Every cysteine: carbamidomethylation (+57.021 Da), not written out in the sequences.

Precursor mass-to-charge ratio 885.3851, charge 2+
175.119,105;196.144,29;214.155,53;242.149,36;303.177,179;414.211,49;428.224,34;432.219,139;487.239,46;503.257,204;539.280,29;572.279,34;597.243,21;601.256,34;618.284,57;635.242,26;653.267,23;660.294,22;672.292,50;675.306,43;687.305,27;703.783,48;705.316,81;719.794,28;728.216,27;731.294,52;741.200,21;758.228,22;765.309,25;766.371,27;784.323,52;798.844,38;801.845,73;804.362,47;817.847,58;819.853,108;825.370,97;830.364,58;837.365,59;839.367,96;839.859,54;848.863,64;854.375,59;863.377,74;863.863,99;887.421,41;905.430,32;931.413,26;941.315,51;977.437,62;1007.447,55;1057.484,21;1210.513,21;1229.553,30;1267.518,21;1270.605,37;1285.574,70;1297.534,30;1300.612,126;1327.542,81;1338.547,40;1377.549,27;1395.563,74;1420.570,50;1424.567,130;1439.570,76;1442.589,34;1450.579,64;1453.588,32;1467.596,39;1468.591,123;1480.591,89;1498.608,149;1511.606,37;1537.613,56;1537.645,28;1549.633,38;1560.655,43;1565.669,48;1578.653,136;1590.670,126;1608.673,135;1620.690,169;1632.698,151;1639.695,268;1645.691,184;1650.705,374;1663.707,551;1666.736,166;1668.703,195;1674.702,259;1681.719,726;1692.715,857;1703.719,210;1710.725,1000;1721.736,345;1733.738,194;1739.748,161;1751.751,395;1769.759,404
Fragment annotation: none made
Putative peptide: no peptide assigned
Neutral mass: 1768.756 Da

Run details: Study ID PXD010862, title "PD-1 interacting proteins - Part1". Sample organism: Mus musculus. Proteolytic enzyme: trypsin. Measured on Orbitrap Fusion Lumos. Charge deconvolution was applied to those fragments whose charge was readable.